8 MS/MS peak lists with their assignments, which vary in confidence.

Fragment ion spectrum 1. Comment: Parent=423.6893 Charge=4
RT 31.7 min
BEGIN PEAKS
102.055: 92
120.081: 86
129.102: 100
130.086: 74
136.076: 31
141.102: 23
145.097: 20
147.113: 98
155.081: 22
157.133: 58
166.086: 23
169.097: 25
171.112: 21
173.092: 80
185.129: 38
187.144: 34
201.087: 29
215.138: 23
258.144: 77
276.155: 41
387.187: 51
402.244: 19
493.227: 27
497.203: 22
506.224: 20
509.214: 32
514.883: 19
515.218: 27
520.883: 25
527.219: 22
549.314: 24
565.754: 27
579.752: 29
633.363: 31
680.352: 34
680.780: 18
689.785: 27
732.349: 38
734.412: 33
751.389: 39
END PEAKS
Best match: IAEFTTNLTEEEEK + a calcium ion in place of two protons (+37.947 Da) (site open) - possible
Peak assignments:
y1	147.113
y2	276.155
y11++	689.785
b2	185.129
y1-H2O	129.102
y1-NH3	130.086
y2-H2O	258.144
y3-H2O	387.187
y11-H2O++	680.780
a2	157.133
E immonium	102.055
F immonium	120.081

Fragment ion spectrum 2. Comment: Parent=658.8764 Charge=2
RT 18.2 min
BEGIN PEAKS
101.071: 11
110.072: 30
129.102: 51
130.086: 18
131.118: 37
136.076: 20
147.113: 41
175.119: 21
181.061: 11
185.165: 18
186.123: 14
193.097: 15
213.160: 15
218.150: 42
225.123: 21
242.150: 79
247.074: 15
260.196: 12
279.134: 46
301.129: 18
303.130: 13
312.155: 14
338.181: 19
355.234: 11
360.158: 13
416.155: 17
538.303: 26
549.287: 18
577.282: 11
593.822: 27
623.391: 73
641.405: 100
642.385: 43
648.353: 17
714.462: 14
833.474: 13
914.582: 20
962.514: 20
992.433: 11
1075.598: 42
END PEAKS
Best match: LQLEK[Carbamidomethyl]VTTEAK - likely
Peak assignments:
y1	147.113
y2	218.150
y5	549.287
y6	648.353
y7	833.474
y8	962.514
y9	1075.598
y9++	538.303
b2	242.150
b3	355.234
y1-H2O	129.102
y1-NH3	130.086
y10-NH3++	593.822
b2-NH3	225.123
Q immonium	101.071

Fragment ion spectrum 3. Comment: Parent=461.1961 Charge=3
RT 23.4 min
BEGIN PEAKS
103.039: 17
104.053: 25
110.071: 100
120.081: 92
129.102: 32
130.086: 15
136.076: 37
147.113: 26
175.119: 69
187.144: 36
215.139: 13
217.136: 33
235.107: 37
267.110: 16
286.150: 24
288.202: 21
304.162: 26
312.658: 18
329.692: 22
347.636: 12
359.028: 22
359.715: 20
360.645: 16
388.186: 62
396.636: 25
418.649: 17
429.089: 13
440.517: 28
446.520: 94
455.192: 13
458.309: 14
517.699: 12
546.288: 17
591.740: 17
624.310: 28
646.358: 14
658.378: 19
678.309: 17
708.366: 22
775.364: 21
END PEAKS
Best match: HEAMITDLEER and a calcium ion in place of two protons (+37.947 Da), position not fixed by the fragments - possible
Peak assignments:
y1	175.119
y2	304.162
y4	546.288
b2	267.110
b7++	418.649
y2-H2O	286.150
p-H2O+++	455.192
M immonium	104.053
H immonium	110.071

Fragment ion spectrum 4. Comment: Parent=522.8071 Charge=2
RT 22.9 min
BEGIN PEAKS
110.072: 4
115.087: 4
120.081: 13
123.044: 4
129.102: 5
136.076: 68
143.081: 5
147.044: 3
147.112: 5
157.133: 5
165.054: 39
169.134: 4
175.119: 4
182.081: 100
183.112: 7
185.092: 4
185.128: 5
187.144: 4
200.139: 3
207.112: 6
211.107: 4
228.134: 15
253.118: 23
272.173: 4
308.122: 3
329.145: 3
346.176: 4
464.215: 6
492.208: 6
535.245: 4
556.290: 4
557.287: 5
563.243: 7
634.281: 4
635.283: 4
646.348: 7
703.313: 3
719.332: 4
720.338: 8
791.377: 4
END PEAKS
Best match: LATIAGISGNK - unlikely
Peak assignments:
y1	147.112
y7	646.348
b2	185.128
y1-H2O	129.102
a2	157.133

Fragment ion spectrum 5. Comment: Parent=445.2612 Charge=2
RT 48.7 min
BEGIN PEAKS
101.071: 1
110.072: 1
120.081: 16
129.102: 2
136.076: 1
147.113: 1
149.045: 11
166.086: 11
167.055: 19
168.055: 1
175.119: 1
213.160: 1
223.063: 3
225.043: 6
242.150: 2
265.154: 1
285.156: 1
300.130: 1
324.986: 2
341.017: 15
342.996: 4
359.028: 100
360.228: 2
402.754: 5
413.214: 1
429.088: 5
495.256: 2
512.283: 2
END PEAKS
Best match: LNGQVLVF - probable
Matched intensity: 17%; Source protein: Splicing factor 3A subunit 1 (SF3A1, Q15459); Position in protein: 722-729
Peak assignments:
y1	166.086
y2	265.154
b3	285.156
b4	413.214
b5	512.283
y3-H2O	360.228
b5-NH3	495.256
Q immonium	101.071
F immonium	120.081

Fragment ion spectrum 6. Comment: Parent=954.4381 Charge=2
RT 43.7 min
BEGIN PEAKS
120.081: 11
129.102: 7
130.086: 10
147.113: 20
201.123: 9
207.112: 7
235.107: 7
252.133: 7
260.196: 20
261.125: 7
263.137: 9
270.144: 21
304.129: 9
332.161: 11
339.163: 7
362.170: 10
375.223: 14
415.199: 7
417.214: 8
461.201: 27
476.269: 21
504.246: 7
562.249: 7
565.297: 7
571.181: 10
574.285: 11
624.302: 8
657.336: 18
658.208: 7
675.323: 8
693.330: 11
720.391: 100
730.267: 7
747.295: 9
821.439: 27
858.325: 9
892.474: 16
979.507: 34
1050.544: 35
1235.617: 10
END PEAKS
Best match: LSSFSC[Trioxidation]GQASATPFTDIK - probable
Matched intensity: 75%; Source protein: Maternal embryonic leucine zipper kinase (MELK, Q14680); Position in protein: 334-351
Peak assignments:
y1	147.113
y2	260.196
y3	375.223
y4	476.269
y6	720.391
y7	821.439
y8	892.474
y9	979.507
y10	1050.544
y12	1235.617
b2	201.123
b7	730.267
b8	858.325
y1-H2O	129.102
y1-NH3	130.086
b3-H2O	270.144
b4-H2O	417.214
b5-H2O	504.246
SF-CO internal	207.112
SF internal	235.107
PFTD internal	461.201
PFTDI internal	574.285
F immonium	120.081

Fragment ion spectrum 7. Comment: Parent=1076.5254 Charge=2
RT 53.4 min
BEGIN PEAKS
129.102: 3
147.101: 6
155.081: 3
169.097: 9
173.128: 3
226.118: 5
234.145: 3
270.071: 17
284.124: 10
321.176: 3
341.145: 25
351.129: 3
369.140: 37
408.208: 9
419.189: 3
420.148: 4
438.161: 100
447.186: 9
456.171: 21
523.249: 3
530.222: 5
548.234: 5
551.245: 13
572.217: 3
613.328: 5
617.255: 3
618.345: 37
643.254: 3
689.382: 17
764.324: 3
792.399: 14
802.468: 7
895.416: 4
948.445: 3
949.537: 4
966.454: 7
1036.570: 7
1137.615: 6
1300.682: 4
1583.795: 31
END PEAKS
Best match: D[Dehydrated]DGVSIPGEYTSFLAPISSSK - possible or DD[Dehydrated]GVSIPGEYTSFLAPISSSK - possible
Source protein: Protein arginine N-methyltransferase 5 (PRMT5, O14744); Position in protein: 459-479
Peak assignments for the first candidate:
y2	234.145
y3	321.176
y4	408.208
y6	618.345
y7	689.382
y8	802.468
y9	949.537
y10	1036.570
y11	1137.615
y12	1300.682
y15	1583.795
y15++	792.399
b3	270.071
b4	369.140
b5	456.171
y1-H2O	129.102
b4-H2O	351.129
b5-H2O	438.161
b6-H2O	551.245
a4	341.145
PG internal	155.081
AP internal	169.097
PGE internal	284.124
PGEY internal	447.186
PGEYT internal	548.234

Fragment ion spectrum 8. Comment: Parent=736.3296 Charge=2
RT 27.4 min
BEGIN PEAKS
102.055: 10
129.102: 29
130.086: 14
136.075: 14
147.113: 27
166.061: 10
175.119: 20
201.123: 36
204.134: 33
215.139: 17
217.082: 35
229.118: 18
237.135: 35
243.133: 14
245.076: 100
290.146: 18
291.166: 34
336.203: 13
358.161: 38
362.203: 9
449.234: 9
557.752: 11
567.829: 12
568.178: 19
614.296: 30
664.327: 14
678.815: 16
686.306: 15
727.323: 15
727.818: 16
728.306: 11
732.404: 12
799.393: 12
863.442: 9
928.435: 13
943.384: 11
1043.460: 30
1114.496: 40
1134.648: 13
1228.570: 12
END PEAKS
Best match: DELADEITNSASGK with a sodium ion in place of a proton (+21.982 Da); the site is not settled - probable
Source protein: Myosin-10 (MYH10, P35580); Position in protein: 1711-1724
Peak assignments:
y1	147.113
y2	204.134
y3	291.166
y4	362.203
y5	449.234
y7	664.327
y9	928.435
y10	1043.460
y11	1114.496
y11++	557.752
y12++	614.296
y13++	678.815
b2	245.076
b3	358.161
y1-H2O	129.102
y1-NH3	130.086
a2	217.082
p-H2O++	727.323
p-NH3++	727.818
IT internal	215.139
EL internal	243.133
E immonium	102.055

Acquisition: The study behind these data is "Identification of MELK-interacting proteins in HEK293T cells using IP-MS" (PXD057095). Sampled organism(s): Homo sapiens. The study looks for actin-binding proteins that interact with the kinase MELK, which supports coronavirus infection by stabilising the actin cytoskeleton. HEK293T cells were transfected with FLAG-tagged MELK or an empty vector, and anti-FLAG co-immunoprecipitates were identified by mass spectrometry. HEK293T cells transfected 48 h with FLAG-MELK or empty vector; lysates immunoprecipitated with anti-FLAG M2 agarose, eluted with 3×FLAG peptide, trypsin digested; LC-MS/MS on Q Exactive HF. Sample details: strain: HEK293T; material: cell lysate; extract: anti-FLAG immunoprecipitate, 3×FLAG peptide eluate; time: 48 h after transfection. Protein digestion was performed with trypsin. The measurements used Q Exactive HF as the mass spectrometer and HCD for fragmentation.